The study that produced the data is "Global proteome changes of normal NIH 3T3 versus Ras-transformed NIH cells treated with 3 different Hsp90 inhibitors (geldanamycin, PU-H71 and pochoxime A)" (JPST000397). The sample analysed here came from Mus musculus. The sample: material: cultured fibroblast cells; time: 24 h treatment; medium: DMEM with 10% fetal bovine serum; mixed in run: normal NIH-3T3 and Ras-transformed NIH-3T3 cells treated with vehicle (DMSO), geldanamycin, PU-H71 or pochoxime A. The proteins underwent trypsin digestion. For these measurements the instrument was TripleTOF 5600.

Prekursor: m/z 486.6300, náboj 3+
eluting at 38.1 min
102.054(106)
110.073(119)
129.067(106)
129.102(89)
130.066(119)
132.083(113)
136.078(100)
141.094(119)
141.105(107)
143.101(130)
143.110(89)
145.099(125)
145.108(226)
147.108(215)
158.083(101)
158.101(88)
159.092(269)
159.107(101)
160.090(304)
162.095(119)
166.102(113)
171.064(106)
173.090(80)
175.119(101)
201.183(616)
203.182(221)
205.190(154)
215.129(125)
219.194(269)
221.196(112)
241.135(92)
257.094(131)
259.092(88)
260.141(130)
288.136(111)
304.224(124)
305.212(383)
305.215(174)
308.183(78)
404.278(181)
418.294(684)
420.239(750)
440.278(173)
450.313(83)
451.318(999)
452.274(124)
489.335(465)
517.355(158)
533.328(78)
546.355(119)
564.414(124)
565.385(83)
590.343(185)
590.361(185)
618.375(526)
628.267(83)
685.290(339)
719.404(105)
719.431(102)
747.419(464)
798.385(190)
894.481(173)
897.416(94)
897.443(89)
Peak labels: y1+ (451.318), b1+ (418.294), b2+ (489.335), b3+ (618.375), b4+ (747.419), b5+ (894.481), Imm-E (102.054), whole tag (305.212)
Proposed peptide: (itraq8)-LAEEFLK(itraq8)
Probability: 0.98
Modified residues: an iTRAQ 8-plex tag on the N-terminus and an iTRAQ 8-plex tag on K7 | Precursor mass error: -4.7 ppm | Matched intensity: 30% | Bonds covered: 6 of 6 | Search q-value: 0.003 | From protein: Dystonin (Dst, Q91ZU6) | Position in protein: 3381-3387 | Protein's organism: Mus musculus | Precursor neutral mass: 1456.868 Da | Stretches of unproven order: none